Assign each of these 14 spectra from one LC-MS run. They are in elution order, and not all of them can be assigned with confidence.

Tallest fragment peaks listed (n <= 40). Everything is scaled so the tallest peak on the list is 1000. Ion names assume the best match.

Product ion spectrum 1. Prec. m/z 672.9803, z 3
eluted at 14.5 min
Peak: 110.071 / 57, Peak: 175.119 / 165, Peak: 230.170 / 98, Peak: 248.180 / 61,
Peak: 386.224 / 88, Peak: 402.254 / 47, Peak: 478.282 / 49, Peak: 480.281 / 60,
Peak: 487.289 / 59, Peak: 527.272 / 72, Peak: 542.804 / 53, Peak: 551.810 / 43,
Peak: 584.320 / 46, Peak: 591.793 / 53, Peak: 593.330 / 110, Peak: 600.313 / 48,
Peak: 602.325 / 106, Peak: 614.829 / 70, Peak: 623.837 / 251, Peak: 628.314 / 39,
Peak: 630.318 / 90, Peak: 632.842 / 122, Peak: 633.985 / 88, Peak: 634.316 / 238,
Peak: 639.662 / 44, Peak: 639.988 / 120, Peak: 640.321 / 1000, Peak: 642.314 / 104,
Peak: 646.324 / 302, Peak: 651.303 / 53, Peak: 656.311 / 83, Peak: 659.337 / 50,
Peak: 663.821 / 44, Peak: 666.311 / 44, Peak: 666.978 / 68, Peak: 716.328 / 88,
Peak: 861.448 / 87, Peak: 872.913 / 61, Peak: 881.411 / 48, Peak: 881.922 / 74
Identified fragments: y1 +R 175.119, y6 716.328, b3++ +(tmt)-K(tmt)SE 402.254, b7++ 651.303, b5-H3PO4++ 480.281, b7-H3PO4++ 602.325, b8-H3PO4++ 659.337, b12-H3PO4++ 872.913, p-H3PO4+++ 640.321, p-H2O+++ 666.978, cleaved tag 230.170
Candidate peptides:
1. (tmt)-K(tmt)SESS(ph)EDNPNTDR | uncertain
2. (tmt)-K(tmt)SES(ph)SEDNPNTDR | outside chance
Precursor neutral mass: 2015.919 Da

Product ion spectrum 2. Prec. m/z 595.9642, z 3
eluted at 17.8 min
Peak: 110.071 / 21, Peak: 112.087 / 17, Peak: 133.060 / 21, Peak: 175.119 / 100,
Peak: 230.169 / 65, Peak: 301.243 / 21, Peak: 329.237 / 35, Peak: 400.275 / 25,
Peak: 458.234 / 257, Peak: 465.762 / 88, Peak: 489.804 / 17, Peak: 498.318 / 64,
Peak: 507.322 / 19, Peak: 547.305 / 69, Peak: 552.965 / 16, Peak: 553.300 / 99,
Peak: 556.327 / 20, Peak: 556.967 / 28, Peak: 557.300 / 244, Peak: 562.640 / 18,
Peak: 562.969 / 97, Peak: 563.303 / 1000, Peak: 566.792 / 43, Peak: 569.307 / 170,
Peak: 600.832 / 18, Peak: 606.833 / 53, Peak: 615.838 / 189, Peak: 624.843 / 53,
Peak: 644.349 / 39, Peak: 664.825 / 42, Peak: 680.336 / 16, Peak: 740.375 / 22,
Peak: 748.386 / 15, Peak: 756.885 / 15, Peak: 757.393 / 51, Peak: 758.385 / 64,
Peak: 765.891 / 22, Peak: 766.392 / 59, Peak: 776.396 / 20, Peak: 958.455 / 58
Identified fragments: y1 +R 175.119, y4 +GPE 458.234, y6++ +K(tmt)D 465.762, y8++ +SD 566.792, b1 +(tmt)-V 329.237, b2 +A 400.275, b8++ 664.825, y11-H3PO4++ 680.336, b4-H3PO4 556.327, b6-H3PO4 758.385, b8-H3PO4++ 615.838, b9-H3PO4++ 644.349, b11-H3PO4++ 757.393, a1 301.243, p-H3PO4+++ 563.303, R-NH3 immonium 112.087, cleaved tag 230.169
Candidate peptides:
1. (tmt)-VASS(ph)SDK(tmt)DGPER | uncertain
2. (tmt)-VAS(ph)SSDK(tmt)DGPER | uncertain
Precursor neutral mass: 1784.871 Da

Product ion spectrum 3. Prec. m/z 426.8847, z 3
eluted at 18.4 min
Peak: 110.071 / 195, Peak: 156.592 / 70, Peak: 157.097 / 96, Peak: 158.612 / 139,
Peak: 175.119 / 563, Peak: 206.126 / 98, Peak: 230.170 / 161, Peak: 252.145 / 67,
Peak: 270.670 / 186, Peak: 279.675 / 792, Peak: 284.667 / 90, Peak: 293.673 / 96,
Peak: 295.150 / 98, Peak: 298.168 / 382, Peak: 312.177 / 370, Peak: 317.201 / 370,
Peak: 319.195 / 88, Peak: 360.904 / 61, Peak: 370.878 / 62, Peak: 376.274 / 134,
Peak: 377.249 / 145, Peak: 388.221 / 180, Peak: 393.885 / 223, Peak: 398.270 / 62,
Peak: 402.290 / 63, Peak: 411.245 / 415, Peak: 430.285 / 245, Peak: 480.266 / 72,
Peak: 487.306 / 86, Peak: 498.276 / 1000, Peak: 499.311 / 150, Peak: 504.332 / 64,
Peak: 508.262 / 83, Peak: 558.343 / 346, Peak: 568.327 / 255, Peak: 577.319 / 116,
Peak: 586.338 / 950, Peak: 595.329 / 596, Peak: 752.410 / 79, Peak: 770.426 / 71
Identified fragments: y1 +R 175.119, y2 +H 312.177, y2++ 156.592, y3 +V 411.245, y3++ 206.126, y4 +S 498.276, y5 +P 595.329, y5++ 298.168, b1 +(tmt)-S 317.201, b2 +L 430.285, y2-NH3 295.150, y4-H2O 480.266, y5-H2O 577.319, b3-H2O 499.311, b4-H3PO4 586.338, b6-H3PO4 770.426, a2 402.290, H immonium 110.071, cleaved tag 230.170
Candidate peptides:
1. (tmt)-SLSS(ph)PSVHR | favoured
2. (tmt)-SLS(ph)SPSVHR | outside chance
Precursor neutral mass: 1277.632 Da

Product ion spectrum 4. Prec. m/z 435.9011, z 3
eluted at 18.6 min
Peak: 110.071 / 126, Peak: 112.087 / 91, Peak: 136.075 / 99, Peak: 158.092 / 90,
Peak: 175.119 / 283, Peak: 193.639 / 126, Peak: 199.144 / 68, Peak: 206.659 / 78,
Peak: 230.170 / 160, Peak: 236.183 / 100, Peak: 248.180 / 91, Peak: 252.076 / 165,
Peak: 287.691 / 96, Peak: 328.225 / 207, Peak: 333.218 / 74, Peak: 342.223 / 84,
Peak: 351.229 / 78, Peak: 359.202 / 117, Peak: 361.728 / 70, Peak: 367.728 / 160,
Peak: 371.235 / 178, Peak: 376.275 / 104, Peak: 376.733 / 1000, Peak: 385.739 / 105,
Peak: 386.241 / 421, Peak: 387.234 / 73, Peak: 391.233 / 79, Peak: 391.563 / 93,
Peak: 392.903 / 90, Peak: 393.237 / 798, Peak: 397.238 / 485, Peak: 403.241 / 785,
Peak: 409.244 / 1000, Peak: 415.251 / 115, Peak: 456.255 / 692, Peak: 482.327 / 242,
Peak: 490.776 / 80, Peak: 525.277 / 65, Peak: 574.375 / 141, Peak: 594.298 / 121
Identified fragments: y1 +R 175.119, y3 +PS 359.202, y4 +P 456.255, b1++ +(tmt)-R 193.639, b4++ +IPS 342.223, y1-NH3 158.092, y5-H3PO4 525.277, b2-NH3 482.327, b4-H2O++ 333.218, b5-H3PO4++ 376.733, p-H3PO4+++ 403.241, R-NH3 immonium 112.087, cleaved tag 230.170
Candidate peptides:
1. (tmt)-RIPSS(ph)PPSR | probable
2. (tmt)-RIPS(ph)SPPSR | outside chance
Calculated mass: 1304.6805 Da; Matched intensity: 42%; Precursor neutral mass: 1304.681 Da; Order not fixed by the main ion series: I2-S4, P7-S8

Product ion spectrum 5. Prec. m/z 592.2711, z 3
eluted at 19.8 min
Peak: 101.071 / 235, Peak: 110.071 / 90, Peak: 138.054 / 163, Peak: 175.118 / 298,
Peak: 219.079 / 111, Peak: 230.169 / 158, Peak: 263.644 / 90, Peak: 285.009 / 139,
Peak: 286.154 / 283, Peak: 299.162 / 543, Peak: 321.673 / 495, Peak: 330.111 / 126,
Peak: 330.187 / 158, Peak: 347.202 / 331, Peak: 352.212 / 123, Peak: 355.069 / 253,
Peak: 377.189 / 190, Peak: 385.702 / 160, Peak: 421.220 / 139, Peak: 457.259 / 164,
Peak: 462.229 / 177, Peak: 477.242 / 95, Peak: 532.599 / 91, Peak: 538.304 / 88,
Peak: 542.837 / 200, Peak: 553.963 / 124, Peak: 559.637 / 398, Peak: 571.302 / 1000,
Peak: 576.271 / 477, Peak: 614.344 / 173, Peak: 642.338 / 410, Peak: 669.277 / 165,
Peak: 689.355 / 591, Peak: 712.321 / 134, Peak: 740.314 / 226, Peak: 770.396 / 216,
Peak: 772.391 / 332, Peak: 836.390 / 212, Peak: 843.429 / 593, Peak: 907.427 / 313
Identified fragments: y1 +R 175.118, y3 +TA 347.202, y4 +D 462.229, y5 +N 576.271, y6 +L 689.355, y7 +M(ox) 836.390, y8 +A 907.427, b4 669.277, b5 +A 740.314, y7-CH4SO 772.391, y8-CH4SO 843.429, b3-H3PO4 457.259, b4-H3PO4 571.302, b5-H3PO4 642.338, b6-H3PO4 770.396, a5 712.321, internal AM(ox) 219.079, Q immonium 101.071, cleaved tag 230.169
Candidate peptides:
1. (tmt)-T(ph)GSNAQAM(ox)LNDTAR | uncertain
2. (tmt)-TGS(ph)NAQAM(ox)LNDTAR | uncertain
Precursor neutral mass: 1773.791 Da

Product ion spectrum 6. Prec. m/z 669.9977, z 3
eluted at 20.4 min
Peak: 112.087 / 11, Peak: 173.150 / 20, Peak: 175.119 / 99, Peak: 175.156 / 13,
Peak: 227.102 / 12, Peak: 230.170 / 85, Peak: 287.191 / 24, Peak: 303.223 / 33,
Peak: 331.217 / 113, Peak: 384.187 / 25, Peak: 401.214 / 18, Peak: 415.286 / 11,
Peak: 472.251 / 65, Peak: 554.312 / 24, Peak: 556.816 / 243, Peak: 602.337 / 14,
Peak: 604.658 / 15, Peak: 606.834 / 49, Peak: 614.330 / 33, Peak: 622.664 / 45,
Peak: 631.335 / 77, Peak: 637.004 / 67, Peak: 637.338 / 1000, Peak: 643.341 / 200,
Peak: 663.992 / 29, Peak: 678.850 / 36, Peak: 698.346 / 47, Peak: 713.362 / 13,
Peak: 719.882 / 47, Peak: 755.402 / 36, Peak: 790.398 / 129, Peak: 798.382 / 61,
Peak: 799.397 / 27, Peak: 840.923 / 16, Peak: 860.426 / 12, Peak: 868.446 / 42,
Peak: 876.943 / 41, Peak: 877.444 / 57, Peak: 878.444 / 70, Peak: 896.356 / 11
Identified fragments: y1 +R 175.119, y3 +PE 401.214, y4 +A 472.251, y6 +PE 698.346, y8++ +GK(tmt) 556.816, y9++ +D 614.330, y10++ +E 678.850, b1 +(tmt)-T 331.217, b6 896.356, y3-NH3 384.187, y11-H3PO4++ 713.362, y13-H3PO4++ 790.398, b4-H3PO4 554.312, b6-H3PO4 798.382, b8-H3PO4++ 606.834, b10-H3PO4++ 719.882, b11-H3PO4++ 755.402, b13-H3PO4++ 868.446, a1 303.223, p-H3PO4+++ 637.338, p-H2O+++ 663.992, internal PE 227.102, internal GK(tmt) 415.286, R-NH3 immonium 112.087, cleaved tag 230.170
Candidate peptides:
1. (tmt)-TPGS(ph)EDGK(tmt)PEAPER | secure
Calculated mass: 2006.9716 Da; Matched intensity: 77%; Precursor neutral mass: 2006.971 Da; Order not fixed by the main ion series: P2-S4, G7-K8, P9-E10, P12-E13

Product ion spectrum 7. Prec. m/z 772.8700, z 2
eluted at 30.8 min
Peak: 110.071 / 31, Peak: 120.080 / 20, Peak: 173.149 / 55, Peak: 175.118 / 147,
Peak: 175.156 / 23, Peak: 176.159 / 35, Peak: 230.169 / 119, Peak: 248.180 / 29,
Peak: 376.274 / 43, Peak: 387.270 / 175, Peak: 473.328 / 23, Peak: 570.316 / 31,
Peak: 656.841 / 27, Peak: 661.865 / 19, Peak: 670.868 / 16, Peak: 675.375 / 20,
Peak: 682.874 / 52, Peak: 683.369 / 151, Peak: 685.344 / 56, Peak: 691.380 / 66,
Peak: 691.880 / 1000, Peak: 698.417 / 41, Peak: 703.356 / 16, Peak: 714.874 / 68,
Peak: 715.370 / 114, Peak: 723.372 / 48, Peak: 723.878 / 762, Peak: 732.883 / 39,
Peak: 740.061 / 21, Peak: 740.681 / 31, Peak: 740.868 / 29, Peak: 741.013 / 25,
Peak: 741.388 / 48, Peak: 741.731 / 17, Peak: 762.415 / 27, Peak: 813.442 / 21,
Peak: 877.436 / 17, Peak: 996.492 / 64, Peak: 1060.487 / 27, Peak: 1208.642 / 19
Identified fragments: y1 +R 175.118, y3 +LV 387.270, y6 +LM(ox)D 762.415, y7 +D 877.436, y6-CH4SO 698.417, y7-CH4SO 813.442, b3-H3PO4 570.316, b4-H3PO4 685.344, b7-H3PO4 1060.487, p-H3PO4++ 723.878, p-CH4SO++ 740.868, cleaved tag 230.169
Candidate peptides:
1. (tmt)-S(ph)RDDLM(ox)DLVR | probable
Calculated mass: 1543.7268 Da; Matched intensity: 41%; Precursor neutral mass: 1543.725 Da; Order not fixed by the main ion series: S1-D3, L5-D7, L8-V9

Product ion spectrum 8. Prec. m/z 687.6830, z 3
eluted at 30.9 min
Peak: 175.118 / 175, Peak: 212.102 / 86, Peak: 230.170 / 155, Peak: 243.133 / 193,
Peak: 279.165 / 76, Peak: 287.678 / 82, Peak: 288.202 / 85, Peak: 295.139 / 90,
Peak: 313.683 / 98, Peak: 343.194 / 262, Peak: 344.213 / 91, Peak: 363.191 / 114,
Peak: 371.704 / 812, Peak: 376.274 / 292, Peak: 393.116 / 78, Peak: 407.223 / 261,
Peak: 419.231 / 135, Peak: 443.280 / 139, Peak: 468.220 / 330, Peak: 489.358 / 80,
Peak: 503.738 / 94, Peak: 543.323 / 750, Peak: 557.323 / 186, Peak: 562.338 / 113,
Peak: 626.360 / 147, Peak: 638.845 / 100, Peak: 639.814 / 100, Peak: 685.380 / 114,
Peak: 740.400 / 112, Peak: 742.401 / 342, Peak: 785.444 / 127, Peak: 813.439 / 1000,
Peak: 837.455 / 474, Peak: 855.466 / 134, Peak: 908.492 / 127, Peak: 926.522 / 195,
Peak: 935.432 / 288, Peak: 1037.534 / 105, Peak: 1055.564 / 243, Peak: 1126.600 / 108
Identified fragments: y1 +R 175.118, y2 +I 288.202, y5 +PSA 543.323, y8 +PNT(ph) 935.432, y8++ 468.220, y9++ +A 503.738, b1 +(tmt)-N 344.213, b2 +V 443.280, b3 +N 557.323, b4 +Q 685.380, b5 +G 742.401, b6 +A 813.439, b7 +L 926.522, b8 +E 1055.564, b9 +A 1126.600, y6-H3PO4 626.360, y6-H3PO4++ 313.683, y7-H3PO4 740.400, y8-H3PO4 837.455, y8-H3PO4++ 419.231, y9-H3PO4 908.492, y10-H3PO4 1037.534, a6 785.444, internal PN 212.102, internal LE 243.133, internal PNT(ph) 393.116, cleaved tag 230.170
Candidate peptides:
1. (tmt)-NVNQGALEAPNT(ph)PSAIR | secure
Calculated mass: 2060.0255 Da; Matched intensity: 70%; Precursor neutral mass: 2060.027 Da; Order not fixed by the main ion series: P10-T12, P13-A15

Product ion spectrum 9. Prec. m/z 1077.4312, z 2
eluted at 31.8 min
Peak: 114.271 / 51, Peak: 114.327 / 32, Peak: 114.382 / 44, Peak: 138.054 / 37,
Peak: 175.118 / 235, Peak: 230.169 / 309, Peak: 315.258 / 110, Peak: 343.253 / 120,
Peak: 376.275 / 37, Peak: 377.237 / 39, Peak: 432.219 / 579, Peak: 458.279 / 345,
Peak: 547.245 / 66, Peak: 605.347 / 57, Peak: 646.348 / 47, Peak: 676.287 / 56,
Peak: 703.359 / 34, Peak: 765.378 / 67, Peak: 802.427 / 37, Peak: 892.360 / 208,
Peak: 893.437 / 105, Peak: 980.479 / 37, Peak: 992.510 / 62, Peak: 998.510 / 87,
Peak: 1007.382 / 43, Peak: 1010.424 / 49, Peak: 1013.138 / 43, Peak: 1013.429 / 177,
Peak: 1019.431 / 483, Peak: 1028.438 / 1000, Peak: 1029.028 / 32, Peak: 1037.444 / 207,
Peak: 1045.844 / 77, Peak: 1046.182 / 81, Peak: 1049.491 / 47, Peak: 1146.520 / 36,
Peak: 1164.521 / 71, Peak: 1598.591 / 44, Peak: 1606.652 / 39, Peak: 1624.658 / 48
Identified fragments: y1 +R 175.118, y4 +GAE 432.219, y5 +D 547.245, y6 +E 676.287, y8 +SE 892.360, y9 +D 1007.382, b1 +(tmt)-I 343.253, b2 +D 458.279, b3 +F 605.347, b4 +C(cam) 765.378, b5 +Q 893.437, y14-H3PO4 1598.591, b7-H3PO4 1049.491, b8-H3PO4 1164.521, b12-H3PO4 1624.658, a1 315.258, p-H3PO4++ 1028.438, cleaved tag 230.169
Candidate peptides:
1. (tmt)-IDFC(cam)QSS(ph)DSEEDGAER | probable
2. (tmt)-IDFC(cam)QS(ph)SDSEEDGAER | outside chance
Calculated mass: 2152.8459 Da; Matched intensity: 67%; Precursor neutral mass: 2152.848 Da; Order not fixed by the main ion series: S6-S7, S9-E10, G13-E15

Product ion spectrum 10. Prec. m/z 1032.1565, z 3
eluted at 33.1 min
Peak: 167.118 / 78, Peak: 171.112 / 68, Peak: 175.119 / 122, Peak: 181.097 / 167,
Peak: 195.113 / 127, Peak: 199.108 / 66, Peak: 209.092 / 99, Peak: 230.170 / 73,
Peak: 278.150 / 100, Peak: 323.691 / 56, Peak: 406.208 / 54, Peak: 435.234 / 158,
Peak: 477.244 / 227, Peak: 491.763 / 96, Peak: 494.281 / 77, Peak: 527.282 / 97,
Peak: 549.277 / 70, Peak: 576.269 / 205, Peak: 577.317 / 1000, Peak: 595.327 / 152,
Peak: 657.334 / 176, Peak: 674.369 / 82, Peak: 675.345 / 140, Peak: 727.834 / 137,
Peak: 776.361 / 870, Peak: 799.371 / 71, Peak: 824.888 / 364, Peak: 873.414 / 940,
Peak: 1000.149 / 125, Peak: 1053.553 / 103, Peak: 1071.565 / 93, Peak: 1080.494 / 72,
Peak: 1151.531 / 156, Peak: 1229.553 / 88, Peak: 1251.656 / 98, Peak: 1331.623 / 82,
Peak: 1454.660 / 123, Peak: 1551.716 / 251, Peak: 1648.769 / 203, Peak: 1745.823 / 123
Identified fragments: y1 +R 175.119, y3 +PY 435.234, y4 +N 549.277, y6 +SY 799.371, y10 1229.553, y12 +PQ 1454.660, y12++ 727.834, y13 +P 1551.716, y13++ 776.361, y14 +P 1648.769, y14++ 824.888, y15 +P 1745.823, y15++ 873.414, b2 +(tmt)-TY 494.281, b7 1080.494, b8 +A 1151.531, b3-H3PO4 577.317, b4-H3PO4 674.369, b8-H3PO4 1053.553, b10-H3PO4 1251.656, b10-H2O 1331.623, internal PP-CO 167.118, internal PT-CO 171.112, internal PT-H2O 181.097, internal PP 195.113, internal PT 199.108, internal PPPN 406.208, internal PPPNA 477.244, cleaved tag 230.170
Candidate peptides:
1. (tmt)-TYT(ph)PPPNAPTPPPPQSSQQSYNPYR | secure
Calculated mass: 3093.4436 Da; Matched intensity: 82%; Precursor neutral mass: 3093.448 Da; Order not fixed by the main ion series: T1-Y2, T3-N7, P9-T10, P14-Q15, S16-Q19, S20-Y21, P23-Y24

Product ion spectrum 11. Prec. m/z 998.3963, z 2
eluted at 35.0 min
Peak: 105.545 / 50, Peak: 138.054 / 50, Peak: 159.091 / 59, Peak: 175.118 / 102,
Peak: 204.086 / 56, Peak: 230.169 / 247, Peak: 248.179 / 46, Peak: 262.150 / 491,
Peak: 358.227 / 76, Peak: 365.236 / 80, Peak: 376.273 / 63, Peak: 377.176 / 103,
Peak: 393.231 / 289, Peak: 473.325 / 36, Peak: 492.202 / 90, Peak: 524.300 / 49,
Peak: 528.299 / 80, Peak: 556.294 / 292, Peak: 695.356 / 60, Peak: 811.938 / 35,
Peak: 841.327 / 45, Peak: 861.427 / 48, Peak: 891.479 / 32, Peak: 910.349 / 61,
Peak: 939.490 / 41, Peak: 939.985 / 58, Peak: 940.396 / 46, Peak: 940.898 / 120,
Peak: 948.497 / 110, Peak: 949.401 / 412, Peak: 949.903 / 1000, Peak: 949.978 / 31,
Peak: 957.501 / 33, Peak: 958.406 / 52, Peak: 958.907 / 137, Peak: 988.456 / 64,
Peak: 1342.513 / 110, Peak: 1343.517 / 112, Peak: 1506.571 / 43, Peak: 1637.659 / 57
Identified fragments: y1 +R 175.118, y2 +S 262.150, y3 +D 377.176, y4 +D 492.202, y7 +SFD 841.327, b1 +(tmt)-Y 393.231, b2 +Y 556.294, b6 988.456, y8-H3PO4 910.349, y12-H3PO4 1342.513, a1 365.236, a2 528.299, p-H3PO4++ 949.401, cleaved tag 230.169, y12-H3PO4 iso1 1343.517
Candidate peptides:
1. (tmt)-YYPGYDS(ph)SFDDDSR | probable
Calculated mass: 1994.7774 Da; Matched intensity: 52%; Precursor neutral mass: 1994.778 Da; Order not fixed by the main ion series: P3-D6, S8-D10

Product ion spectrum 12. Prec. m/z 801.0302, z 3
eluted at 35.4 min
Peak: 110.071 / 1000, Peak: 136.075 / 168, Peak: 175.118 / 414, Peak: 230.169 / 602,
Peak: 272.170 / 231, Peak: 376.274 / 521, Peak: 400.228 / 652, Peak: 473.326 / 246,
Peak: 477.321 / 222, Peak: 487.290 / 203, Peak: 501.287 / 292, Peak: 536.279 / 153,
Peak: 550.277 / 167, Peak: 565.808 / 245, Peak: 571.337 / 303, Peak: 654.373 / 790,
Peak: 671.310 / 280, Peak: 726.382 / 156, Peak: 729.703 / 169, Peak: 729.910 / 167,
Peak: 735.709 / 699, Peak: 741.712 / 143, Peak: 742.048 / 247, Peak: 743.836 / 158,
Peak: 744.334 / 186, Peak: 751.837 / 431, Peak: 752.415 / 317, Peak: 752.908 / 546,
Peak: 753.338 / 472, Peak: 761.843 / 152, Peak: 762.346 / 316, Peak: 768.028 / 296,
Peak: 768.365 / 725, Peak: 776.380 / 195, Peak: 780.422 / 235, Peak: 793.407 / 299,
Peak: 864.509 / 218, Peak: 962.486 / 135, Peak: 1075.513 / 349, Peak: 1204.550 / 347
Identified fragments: y1 +R 175.118, y3 +PQ 400.228, b4 571.337, b7 +T(ph)PL 962.486, b8++ +H 550.277, y7-H3PO4 726.382, y10-H3PO4 1075.513, y11-H3PO4 1204.550, y12-H3PO4++ 671.310, y14-H3PO4++ 776.380, b5-H3PO4 654.373, b7-H3PO4 864.509, b8-H3PO4++ 501.287, b9-H3PO4++ 565.808, p-H3PO4+++ 768.365, H immonium 110.071, cleaved tag 230.169
Candidate peptides:
1. (tmt)-GGLNT(ph)PLHESDFSGVT(ph)PQR | uncertain
2. (tmt)-GGLNT(ph)PLHESDFS(ph)GVTPQR | uncertain
Precursor neutral mass: 2400.069 Da

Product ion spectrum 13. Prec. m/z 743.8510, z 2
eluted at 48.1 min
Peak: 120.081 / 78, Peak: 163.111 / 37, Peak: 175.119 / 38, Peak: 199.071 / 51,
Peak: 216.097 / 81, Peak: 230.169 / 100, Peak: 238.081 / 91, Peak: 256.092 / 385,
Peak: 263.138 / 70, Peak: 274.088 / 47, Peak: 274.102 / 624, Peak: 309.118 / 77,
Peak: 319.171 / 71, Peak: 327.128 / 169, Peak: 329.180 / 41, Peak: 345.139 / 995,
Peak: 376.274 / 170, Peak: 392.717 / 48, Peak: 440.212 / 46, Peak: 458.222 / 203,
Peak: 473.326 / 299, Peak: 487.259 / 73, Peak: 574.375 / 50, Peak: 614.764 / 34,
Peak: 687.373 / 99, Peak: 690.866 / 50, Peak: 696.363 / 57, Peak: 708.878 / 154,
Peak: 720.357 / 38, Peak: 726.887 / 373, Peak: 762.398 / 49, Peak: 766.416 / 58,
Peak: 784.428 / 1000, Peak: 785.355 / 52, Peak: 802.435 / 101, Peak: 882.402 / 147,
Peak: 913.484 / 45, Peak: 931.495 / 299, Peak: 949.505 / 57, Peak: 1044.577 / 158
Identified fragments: y1 +R 175.119, y3 +GS 319.171, y7 785.355, y8 +P 882.402, b3 +(ac)-SSG 274.102, b4 +A 345.139, b5 +L 458.222, y5-H3PO4 487.259, y7-H3PO4 687.373, y8-H3PO4 784.428, y8-H3PO4++ 392.717, y9-H3PO4 931.495, y10-H3PO4 1044.577, b2-H2O 199.071, b3-H2O 256.092, b4-H2O 327.128, b5-H2O 440.212, internal SGA 216.097, internal SGAL 329.180, F immonium 120.081
Candidate peptides:
1. (ac)-SSGALFPSLVS(ph)GSR | probable
2. (ac)-SSGALFPS(ph)LVSGSR | outside chance
Calculated mass: 1485.6865 Da; Matched intensity: 70%; Precursor neutral mass: 1485.687 Da; Order not fixed by the main ion series: S1-G3, S8-S11, G12-S13

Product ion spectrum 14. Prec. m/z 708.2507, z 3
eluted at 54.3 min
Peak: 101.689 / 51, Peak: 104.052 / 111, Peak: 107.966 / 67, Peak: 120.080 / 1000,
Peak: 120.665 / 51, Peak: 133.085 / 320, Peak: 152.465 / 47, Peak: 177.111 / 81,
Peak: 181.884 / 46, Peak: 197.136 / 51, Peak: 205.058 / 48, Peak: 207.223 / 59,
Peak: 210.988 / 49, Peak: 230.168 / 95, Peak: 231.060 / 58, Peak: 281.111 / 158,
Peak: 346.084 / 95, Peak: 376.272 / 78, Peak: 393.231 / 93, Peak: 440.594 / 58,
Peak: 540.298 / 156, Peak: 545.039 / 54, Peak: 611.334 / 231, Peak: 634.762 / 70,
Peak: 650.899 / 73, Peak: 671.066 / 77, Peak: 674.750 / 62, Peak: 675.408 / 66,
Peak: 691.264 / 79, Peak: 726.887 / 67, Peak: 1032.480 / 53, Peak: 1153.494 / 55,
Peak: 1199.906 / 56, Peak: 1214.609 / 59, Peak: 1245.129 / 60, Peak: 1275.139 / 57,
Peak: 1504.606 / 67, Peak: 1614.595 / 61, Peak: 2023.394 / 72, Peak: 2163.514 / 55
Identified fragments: y2 +FD 281.111, b1 +(tmt)-Y 393.231, b2 +F 540.298, b3 +A 611.334, b8-H3PO4 1153.494, internal DD 231.060, M immonium 104.052, F immonium 120.080, cleaved tag 230.168
Candidate peptides:
1. (tmt)-YFAES(ph)DNDDDDDMFD | probable
Calculated mass: 2121.7237 Da; Matched intensity: 47%; Precursor neutral mass: 2121.730 Da; Order not fixed by the main ion series: E4-M13, F14-D15

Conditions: The sample derives from Danio rerio. Liver lysis in 8 M urea, trypsin digestion, TMT labelling and pooling, high-pH reverse-phase fractionation into 6 fractions, IMAC phosphopeptide enrichment; nanoLC (EASY-nLC 1000) Q Exactive Plus DDA, HCD. The digesting enzyme was trypsin. Acquisition details: instrument Q Exactive Plus, fragmentation HCD.